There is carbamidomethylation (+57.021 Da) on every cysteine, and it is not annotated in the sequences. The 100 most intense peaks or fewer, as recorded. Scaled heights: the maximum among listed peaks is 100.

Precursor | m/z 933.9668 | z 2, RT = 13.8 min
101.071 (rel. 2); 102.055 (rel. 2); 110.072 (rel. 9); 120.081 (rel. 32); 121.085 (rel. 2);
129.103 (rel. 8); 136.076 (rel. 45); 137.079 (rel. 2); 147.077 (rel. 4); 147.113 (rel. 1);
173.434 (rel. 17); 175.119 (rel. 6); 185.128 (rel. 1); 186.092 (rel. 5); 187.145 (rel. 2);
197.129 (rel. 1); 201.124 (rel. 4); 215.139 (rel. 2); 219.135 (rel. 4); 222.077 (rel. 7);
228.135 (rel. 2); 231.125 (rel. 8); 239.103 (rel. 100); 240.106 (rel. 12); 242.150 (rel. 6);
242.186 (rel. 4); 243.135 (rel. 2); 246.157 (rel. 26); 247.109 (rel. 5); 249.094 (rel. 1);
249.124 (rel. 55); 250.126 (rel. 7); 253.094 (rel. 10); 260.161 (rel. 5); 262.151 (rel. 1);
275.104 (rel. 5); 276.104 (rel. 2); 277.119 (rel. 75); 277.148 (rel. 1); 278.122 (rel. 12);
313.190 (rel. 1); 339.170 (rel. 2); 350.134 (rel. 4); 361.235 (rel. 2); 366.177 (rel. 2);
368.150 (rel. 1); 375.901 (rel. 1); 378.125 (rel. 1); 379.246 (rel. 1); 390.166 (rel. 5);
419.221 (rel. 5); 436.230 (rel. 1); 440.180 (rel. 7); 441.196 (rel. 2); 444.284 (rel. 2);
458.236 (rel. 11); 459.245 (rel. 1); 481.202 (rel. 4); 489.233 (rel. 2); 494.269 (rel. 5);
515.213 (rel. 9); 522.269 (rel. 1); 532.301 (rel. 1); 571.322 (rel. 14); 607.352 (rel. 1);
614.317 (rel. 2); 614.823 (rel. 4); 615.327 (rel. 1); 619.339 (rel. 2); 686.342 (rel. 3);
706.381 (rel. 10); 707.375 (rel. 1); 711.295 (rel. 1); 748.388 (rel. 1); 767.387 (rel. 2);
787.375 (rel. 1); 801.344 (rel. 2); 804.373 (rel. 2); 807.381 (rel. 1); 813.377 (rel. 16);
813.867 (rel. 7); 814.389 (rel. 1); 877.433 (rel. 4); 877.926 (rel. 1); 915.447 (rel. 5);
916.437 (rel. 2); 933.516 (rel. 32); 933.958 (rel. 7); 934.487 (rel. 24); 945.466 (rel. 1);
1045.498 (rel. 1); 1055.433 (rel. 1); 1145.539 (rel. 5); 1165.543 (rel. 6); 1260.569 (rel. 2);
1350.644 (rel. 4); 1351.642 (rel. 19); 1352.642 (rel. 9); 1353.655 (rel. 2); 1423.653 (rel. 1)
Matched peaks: 246.157 -> y_2, 813.377 -> y_14++, 571.322 -> y_5, 458.236 -> y_4, 110.072 -> Imm-H, 933.958 -> p++, 175.119 -> y_1, 915.447 -> y_8, 1145.539 -> y_10, 494.269 -> b_4, 242.186 -> b_2, 877.433 -> y_15++, 686.342 -> y_6, 804.373 -> y_14-H2O++, 1260.569 -> y_11, 361.235 -> b_3-H2O, 102.055 -> Imm-E, 101.071 -> Imm-Q, 607.352 -> b_5, 379.246 -> b_3
Sequences that fit:
- IKHDIDTETQDIPDAR (confidence 0.99)
Modified residues: none
Explained intensity: 16%
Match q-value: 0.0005
Observed mass: 1865.919 Da
Residues whose order the peaks leave open: T7-E8, T9-Q10, P13-D14

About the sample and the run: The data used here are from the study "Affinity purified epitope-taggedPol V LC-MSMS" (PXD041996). Sample: Arabidopsis thaliana. Recorded for this sample: strain: T87 cell line; material: cultured cells; genotype: stably expressing 3xFLAG-10xHis-NRPE1 and GFP; extract: anti-FLAG affinity purified Pol V complex; medium: JPL3 medium. Digestion protease: trypsin. Note that the data were acquired on Q Exactive with HCD fragmentation.